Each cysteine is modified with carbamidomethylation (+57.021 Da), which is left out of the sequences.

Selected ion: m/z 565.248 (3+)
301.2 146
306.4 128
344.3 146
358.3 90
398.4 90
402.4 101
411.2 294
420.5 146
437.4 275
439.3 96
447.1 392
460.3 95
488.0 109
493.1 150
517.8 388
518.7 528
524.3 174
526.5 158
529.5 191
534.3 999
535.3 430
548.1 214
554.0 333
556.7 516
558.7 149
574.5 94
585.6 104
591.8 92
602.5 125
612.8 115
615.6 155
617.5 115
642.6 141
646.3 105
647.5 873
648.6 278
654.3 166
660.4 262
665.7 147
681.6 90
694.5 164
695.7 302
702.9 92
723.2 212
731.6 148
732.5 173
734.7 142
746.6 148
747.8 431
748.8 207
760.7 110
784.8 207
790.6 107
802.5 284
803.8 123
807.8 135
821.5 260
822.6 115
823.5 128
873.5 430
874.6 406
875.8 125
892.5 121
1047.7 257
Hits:
#1 KHT[Phospho]VTS[Phospho]SCSRRSK (0.30)
#2 KHT[Phospho]VTSSCSRRS[Phospho]K (0.25)
#3 KHT[Phospho]VTSSCS[Phospho]RRSK (0.15)
#4 KHT[Phospho]VTSS[Phospho]CSRRSK (0.10)
Assignments (best match):
301.2 146 ?
306.4 128 ?
344.3 146 ?
358.3 90 ?
398.4 90 ?
402.4 101 b7-H3PO4++
411.2 294 ?
420.5 146 ?
437.4 275 ?
439.3 96 ?
447.1 392 b3
460.3 95 ?
488.0 109 ?
493.1 150 ?
517.8 388 ?
518.7 528 ?
524.3 174 ?
526.5 158 ?
529.5 191 y4-NH3 or b4-NH3
534.3 999 ?
535.3 430 ?
548.1 214 ?
554.0 333 ?
556.7 516 ?
558.7 149 ?
574.5 94 ?
585.6 104 ?
591.8 92 ?
602.5 125 ?
612.8 115 ?
615.6 155 y5-H2O or y10-H2O++
617.5 115 ?
642.6 141 ?
646.3 105 ?
647.5 873 b5
648.6 278 b5 13C
654.3 166 ?
660.4 262 ?
665.7 147 ?
681.6 90 ?
694.5 164 ?
695.7 302 ?
702.9 92 ?
723.2 212 ?
731.6 148 ?
732.5 173 ?
734.7 142 y12-H3PO4++
746.6 148 ?
747.8 431 ?
748.8 207 ?
760.7 110 ?
784.8 207 ?
790.6 107 ?
802.5 284 ?
803.8 123 ?
807.8 135 ?
821.5 260 ?
822.6 115 ?
823.5 128 ?
873.5 430 ?
874.6 406 ?
875.8 125 ?
892.5 121 ?
1047.7 257 y8

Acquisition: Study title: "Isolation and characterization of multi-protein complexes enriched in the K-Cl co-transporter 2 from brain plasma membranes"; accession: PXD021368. Sample: Mus musculus. The sample: material: forebrain plasma membrane. Measurements were performed with LTQ Orbitrap Velos as the instrument. MS2 resolution: low (0.5 m/z tolerance).